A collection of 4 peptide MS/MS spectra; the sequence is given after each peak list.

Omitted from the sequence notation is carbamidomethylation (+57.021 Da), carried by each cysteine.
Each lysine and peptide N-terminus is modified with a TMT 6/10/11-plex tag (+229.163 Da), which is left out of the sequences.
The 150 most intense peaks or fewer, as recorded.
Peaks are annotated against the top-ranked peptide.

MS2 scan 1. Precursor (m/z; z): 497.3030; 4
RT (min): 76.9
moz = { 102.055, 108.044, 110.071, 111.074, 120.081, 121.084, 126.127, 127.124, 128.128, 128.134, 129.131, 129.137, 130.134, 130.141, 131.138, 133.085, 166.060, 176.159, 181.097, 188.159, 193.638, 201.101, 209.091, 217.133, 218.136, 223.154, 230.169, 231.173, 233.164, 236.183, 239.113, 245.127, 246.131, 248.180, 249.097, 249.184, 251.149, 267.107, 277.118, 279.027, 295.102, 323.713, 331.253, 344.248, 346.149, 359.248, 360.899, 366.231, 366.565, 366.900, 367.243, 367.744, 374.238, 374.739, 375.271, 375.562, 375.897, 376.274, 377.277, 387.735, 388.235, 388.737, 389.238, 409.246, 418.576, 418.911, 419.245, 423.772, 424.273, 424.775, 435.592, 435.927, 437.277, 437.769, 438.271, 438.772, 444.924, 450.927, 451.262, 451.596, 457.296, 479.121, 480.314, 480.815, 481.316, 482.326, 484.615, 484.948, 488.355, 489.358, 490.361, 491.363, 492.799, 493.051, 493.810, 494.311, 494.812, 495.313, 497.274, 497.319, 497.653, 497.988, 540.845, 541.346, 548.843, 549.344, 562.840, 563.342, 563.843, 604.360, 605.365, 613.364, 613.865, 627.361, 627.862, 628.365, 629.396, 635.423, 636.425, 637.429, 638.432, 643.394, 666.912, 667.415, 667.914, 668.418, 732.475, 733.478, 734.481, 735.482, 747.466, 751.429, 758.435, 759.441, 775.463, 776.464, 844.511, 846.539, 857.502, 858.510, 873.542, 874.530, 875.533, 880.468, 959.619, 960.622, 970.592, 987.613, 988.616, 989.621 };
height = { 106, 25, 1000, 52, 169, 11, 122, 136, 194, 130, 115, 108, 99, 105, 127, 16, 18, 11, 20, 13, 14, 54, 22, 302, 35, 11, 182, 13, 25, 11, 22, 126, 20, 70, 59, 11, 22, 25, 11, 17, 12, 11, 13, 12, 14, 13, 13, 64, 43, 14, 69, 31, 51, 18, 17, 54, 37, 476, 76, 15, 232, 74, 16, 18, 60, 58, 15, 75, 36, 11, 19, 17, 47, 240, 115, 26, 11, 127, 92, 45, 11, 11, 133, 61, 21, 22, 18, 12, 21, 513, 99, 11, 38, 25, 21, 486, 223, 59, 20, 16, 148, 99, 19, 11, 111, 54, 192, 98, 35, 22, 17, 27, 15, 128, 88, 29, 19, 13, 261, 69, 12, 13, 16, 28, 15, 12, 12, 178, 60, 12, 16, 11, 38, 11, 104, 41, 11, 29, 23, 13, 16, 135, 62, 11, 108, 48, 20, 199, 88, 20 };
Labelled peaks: 102.055 E immonium; 110.071 H immonium; 111.074 H immonium 13C; 120.081 F immonium; 121.084 F immonium 13C; 126.127 reporter ion; 127.124 reporter ion; 128.128 reporter ion; 128.134 reporter ion; 129.131 reporter ion; 129.137 reporter ion; 130.134 reporter ion; 130.141 reporter ion; 131.138 reporter ion; 193.638 b1++; 217.133 int PF-CO; 218.136 int PF-CO 13C; 223.154 int LH-CO; 230.169 whole tag; 231.173 whole tag 13C; 239.113 int HE-CO; 245.127 int PF; 246.131 int PF 13C; 249.097 int HE-H2O; 251.149 int LH; 267.107 int HE; 277.118 int FE; 323.713 b3++; 359.248 y1-NH3; 367.243 y4++; 367.744 y4++ 13C; 375.562 b7+++; 375.897 b7+++ 13C; 376.274 y1; 377.277 y1 13C; 388.235 b4++; 388.737 b4++ 13C; 389.238 b4++ 13C2; 418.576 b8+++; 418.911 b8+++ 13C; 419.245 b8+++ 13C2; 437.769 b5++; 438.271 b5++ 13C; 438.772 b5++ 13C2; 450.927 b9+++; 451.262 b9+++ 13C; 451.596 b9+++ 13C2; 482.326 b2-NH3; 489.358 y2; 490.361 y2 13C; 491.363 y2 13C2; 492.799 precursor-H2O++++; 493.051 precursor-H2O++++ 13C; 494.311 b6++; 494.812 b6++ 13C; 495.313 b6++ 13C2; 562.840 b7++; 563.342 b7++ 13C; 563.843 b7++ 13C2; 627.361 b8++; 627.862 b8++ 13C; 628.365 b8++ 13C2; 629.396 b3-NH3; 636.425 y3; 637.429 y3 13C; 638.432 y3 13C2; 733.478 y4; 734.481 y4 13C; 735.482 y4 13C2; 747.466 a4; 758.435 b4-NH3; 759.441 b4-NH3 13C; 775.463 b4; 776.464 b4 13C; 844.511 y5-H2O; 846.539 a5; 857.502 b5-NH3; 858.510 b5-NH3 13C; 874.530 b5; 875.533 b5 13C; 959.619 a6; 960.622 a6 13C; 970.592 b6-NH3; 987.613 b6; 988.616 b6 13C; 989.621 b6 13C2
Matches:
1. RLFEVLHEPFLK: 99%
Molecular formula: C90[13C]8H154N20[15N]2O21
Bond coverage: 10 of 11

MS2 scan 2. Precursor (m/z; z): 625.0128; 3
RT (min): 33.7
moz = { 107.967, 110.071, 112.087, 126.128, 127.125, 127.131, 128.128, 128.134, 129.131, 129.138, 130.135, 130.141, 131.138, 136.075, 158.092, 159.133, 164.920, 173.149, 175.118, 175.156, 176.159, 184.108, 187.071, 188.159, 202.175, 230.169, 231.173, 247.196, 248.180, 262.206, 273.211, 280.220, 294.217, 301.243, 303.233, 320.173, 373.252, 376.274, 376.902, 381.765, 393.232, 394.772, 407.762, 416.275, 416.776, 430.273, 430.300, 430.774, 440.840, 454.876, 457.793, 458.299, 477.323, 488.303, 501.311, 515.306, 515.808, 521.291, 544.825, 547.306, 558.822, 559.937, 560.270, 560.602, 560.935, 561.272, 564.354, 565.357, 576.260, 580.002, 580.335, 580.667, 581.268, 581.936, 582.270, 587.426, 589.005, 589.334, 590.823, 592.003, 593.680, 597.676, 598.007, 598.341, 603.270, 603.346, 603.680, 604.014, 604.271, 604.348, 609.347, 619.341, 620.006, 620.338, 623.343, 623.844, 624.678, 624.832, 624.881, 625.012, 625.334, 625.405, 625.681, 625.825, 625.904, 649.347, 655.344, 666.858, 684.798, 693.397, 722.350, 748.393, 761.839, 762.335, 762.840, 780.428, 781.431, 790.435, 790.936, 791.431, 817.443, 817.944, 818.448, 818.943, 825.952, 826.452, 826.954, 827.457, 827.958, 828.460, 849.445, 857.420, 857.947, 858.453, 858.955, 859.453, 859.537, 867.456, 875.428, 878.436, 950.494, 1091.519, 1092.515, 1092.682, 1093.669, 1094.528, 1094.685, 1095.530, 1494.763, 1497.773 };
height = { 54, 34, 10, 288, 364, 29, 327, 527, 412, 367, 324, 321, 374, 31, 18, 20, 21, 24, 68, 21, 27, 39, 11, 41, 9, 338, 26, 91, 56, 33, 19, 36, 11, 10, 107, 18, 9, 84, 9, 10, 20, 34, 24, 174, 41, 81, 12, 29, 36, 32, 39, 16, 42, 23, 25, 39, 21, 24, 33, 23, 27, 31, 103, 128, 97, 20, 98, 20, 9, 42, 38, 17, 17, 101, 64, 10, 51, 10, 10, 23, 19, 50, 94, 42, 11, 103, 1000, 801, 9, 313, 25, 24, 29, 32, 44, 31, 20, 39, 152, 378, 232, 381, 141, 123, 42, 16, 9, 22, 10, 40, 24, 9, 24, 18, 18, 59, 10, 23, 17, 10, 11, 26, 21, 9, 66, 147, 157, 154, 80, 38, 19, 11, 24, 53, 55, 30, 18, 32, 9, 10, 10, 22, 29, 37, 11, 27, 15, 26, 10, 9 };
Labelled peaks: 126.128 reporter ion; 127.125 reporter ion; 127.131 reporter ion; 128.128 reporter ion; 128.134 reporter ion; 129.131 reporter ion; 129.138 reporter ion; 130.135 reporter ion; 130.141 reporter ion; 131.138 reporter ion; 230.169 whole tag; 231.173 whole tag 13C; 294.217 b1++; 373.252 b3++; 376.274 y1; 430.273 b4++; 430.774 b4++ 13C; 477.323 y2; 547.306 b6++; 564.354 y3; 565.357 y3 13C; 587.426 b1; 590.823 b7++; 603.680 precursor-CH4SO+++; 604.014 precursor-CH4SO+++ 13C; 604.348 precursor-CH4SO+++ 13C2; 619.341 precursor-NH3+++; 625.012 precursor+++; 655.344 b8++; 693.397 y4; 780.428 y5; 781.431 y5 13C; 849.445 y6-H2O; 859.537 b4; 867.456 y6; 950.494 y7-CH4SO
Matches:
1. KTGNM(ox)SSESTK: 90%
Molecular formula: C69[13C]12H140N17[15N]3O27S
Bond coverage: 9 of 10

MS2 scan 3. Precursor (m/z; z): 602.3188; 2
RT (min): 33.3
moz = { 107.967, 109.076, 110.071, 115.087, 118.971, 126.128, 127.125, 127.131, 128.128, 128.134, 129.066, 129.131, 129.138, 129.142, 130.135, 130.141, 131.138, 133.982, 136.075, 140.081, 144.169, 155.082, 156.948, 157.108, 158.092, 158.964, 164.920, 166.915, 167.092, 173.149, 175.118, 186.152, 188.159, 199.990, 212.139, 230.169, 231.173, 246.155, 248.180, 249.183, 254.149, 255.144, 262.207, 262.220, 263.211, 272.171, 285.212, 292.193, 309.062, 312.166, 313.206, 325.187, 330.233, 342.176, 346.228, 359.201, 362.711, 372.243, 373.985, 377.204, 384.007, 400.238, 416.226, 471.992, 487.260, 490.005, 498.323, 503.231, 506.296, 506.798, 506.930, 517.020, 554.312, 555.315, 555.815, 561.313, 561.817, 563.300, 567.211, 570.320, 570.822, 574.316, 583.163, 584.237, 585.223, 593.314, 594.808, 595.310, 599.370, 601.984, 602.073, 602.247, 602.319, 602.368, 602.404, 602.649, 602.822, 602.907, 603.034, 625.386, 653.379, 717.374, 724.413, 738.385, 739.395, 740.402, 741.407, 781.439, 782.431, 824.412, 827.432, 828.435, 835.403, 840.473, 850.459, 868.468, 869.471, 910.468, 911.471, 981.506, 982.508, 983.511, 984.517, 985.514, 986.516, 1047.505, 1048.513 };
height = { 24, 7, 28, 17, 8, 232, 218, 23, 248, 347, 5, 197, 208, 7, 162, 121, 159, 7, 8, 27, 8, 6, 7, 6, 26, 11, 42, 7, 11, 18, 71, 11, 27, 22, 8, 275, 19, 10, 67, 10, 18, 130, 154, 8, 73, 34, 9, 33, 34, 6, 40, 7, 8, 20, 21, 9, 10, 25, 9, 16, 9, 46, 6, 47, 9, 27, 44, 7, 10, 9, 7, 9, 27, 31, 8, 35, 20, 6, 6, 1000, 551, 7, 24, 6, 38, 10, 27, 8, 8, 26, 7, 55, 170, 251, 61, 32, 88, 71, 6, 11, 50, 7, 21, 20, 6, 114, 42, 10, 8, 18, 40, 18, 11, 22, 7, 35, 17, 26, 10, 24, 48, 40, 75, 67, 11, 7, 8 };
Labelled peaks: 126.128 reporter ion; 127.125 reporter ion; 127.131 reporter ion; 128.128 reporter ion; 128.134 reporter ion; 129.131 reporter ion; 129.138 reporter ion; 129.142 reporter ion; 130.135 reporter ion; 130.141 reporter ion; 131.138 reporter ion; 157.108 y1-H2O; 158.092 y1-NH3; 175.118 y1; 230.169 whole tag; 231.173 whole tag 13C; 255.144 y2-NH3; 272.171 y2; 342.176 y3-NH3; 359.201 y3; 377.204 b1; 400.238 b2-CH4SO; 416.226 y4; 487.260 y5; 554.312 b4-CH4SO; 570.320 precursor-CH4SO++; 570.822 precursor-CH4SO++ 13C; 593.314 precursor-H2O++; 602.319 precursor++; 653.379 b5-CH4SO; 717.374 b5; 724.413 b6-CH4SO; 740.402 y8; 741.407 y8 13C; 781.439 b7-CH4SO; 827.432 y9; 828.435 y9 13C; 868.468 b8-CH4SO; 869.471 b8-CH4SO 13C
Matches:
1. M(ox)SPGVAGSPR: 90%
Molecular formula: C47[13C]4H87N14[15N]O16S
Bond coverage: 7 of 9

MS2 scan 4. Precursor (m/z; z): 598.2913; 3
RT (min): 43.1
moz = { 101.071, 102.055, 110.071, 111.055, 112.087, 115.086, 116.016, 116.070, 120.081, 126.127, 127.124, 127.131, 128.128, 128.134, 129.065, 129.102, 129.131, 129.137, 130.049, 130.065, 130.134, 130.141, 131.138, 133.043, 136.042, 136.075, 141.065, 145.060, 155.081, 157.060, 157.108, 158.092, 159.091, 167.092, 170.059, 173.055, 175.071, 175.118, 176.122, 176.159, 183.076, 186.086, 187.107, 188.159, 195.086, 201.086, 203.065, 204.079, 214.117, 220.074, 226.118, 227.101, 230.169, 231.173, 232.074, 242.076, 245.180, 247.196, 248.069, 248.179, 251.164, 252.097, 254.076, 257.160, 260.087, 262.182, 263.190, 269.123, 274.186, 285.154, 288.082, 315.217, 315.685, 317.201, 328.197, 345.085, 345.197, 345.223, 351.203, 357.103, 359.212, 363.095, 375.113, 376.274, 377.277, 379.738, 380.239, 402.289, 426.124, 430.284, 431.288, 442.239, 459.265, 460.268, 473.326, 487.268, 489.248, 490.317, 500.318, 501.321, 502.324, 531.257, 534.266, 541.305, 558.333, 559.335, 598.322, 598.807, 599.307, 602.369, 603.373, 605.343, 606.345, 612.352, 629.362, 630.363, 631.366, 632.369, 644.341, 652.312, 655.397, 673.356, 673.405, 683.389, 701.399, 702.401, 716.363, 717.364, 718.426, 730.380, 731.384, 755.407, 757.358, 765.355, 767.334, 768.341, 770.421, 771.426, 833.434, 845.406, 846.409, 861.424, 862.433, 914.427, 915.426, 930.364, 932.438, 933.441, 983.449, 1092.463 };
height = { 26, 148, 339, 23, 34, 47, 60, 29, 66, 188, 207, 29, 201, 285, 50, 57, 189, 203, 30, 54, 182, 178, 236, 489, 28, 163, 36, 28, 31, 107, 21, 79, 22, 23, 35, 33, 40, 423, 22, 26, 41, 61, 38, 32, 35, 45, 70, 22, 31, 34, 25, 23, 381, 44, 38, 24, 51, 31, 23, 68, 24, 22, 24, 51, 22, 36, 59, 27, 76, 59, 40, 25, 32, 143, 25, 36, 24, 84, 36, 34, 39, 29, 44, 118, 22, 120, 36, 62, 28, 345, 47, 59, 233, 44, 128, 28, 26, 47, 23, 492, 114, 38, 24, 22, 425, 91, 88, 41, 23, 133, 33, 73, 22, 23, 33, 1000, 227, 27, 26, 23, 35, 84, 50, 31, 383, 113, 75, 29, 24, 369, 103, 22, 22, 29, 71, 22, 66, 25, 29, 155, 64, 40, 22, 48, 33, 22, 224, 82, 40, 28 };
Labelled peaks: 102.055 E immonium; 112.087 R-NH3 immonium; 126.127 reporter ion; 127.124 reporter ion; 127.131 reporter ion; 128.128 reporter ion; 128.134 reporter ion; 129.131 reporter ion; 129.137 reporter ion; 130.134 reporter ion; 130.141 reporter ion; 131.138 reporter ion; 133.043 C(cam) immonium; 145.060 int DG-CO; 157.108 y1-H2O; 158.092 y1-NH3; 173.055 int DG; 175.071 int SD-CO; 175.118 y1; 176.122 y1 13C; 183.076 int AE-H2O; 186.086 int NA; 201.086 int AE; 203.065 int SD; 204.079 int AC-CO; 214.117 int VN; 220.074 int CS-CO; 230.169 whole tag; 231.173 whole tag 13C; 232.074 int AC; 242.076 int SDG-H2O; 248.069 int CS; 257.160 y2-NH3; 260.087 int SDG; 274.186 y2; 285.154 int VNA; 288.082 int DGD; 317.201 b1; 328.197 y3-NH3; 345.085 int CSD-H2O; 345.223 y3; 363.095 int CSD; 375.113 int SDGD; 402.289 a2; 430.284 b2; 431.288 b2 13C; 442.239 y4-NH3; 459.265 y4; 460.268 y4 13C; 473.326 a3; 501.321 b3; 502.324 b3 13C; 541.305 y5-NH3; 558.333 y5; 559.335 y5 13C; 602.369 a4; 603.373 a4 13C; 612.352 b4-H2O; 630.363 b4; 631.366 b4 13C; 632.369 b4 13C2; 673.356 y6; 673.405 a5; 683.389 b5-H2O; 701.399 b5; 702.401 b5 13C; 730.380 y7; 731.384 y7 13C; 833.434 a6; 845.406 y8; 846.409 y8 13C; 861.424 b6; 862.433 b6 13C; 914.427 y9-H2O; 915.426 y9-H2O 13C; 932.438 y9; 933.441 y9 13C; 1092.463 y10
Matches:
1. SLAEACSDGDVNAVR: 99%
Molecular formula: C69[13C]4H122N21[15N]O28S
Bond coverage: 14 of 14

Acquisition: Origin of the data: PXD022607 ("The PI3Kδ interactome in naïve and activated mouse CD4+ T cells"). Sample source (organism): Mus musculus. Sample details: material: CD4+ T cell blasts; extract: streptavidin affinity purification; mixed: p110δ-AviTag vs control pull-down, unstimulated vs TCR-stimulated. The protein sample was treated with trypsin for digestion. For these measurements the instrument was Q Exactive Plus and fragmentation was done by HCD.